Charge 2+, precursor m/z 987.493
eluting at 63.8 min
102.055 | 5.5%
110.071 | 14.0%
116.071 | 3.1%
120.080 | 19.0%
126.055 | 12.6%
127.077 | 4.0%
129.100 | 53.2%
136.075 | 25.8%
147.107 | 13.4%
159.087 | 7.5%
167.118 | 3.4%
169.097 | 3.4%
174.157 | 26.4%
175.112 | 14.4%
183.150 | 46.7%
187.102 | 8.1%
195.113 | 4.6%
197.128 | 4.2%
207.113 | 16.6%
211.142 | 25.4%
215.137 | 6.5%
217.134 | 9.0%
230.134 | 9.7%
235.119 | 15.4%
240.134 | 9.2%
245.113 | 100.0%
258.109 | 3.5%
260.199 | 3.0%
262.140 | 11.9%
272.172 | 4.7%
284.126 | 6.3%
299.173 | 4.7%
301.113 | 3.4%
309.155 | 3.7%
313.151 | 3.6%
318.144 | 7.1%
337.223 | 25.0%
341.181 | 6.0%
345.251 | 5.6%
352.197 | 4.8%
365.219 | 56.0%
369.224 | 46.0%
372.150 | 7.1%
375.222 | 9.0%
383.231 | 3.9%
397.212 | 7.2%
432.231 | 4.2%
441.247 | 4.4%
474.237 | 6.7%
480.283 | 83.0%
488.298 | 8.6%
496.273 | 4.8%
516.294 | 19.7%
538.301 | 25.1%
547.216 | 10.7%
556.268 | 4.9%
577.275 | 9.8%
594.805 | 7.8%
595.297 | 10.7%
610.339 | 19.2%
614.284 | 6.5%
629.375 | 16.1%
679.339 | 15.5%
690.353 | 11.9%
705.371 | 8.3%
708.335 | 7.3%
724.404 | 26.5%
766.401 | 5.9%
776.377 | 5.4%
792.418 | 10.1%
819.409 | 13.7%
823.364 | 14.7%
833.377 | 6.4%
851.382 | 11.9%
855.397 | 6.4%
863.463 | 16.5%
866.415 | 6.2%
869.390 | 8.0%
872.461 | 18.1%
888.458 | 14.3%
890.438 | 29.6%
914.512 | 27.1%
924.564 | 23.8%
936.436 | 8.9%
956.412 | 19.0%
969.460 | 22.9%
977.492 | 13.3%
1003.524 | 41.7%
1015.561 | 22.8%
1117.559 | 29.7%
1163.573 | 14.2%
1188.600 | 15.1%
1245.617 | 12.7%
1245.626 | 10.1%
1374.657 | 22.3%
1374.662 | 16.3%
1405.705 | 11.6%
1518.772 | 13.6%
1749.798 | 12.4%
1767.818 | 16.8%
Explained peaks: 102.055 immonium E, 110.071 immonium H, 245.113 y2, 577.275 b5, 594.805 b11++, 690.353 b6, 819.409 b7, 890.438 b8, 1003.524 b9, 1117.559 b10, 1188.600 b11, 1245.626 b12, 1374.662 b13
Best hit: NPHDIIEAINAGEIEIPE (99%)
Chemical formula: C86H136N22O31 | Explained intensity: 20% | Cleavages seen: 10 of 17 | Neutral mass: 1972.971 Da | Order taken from the database: N1-I5, I14-I16, P17-E18

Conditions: Proteins were proteolysed with trypsin.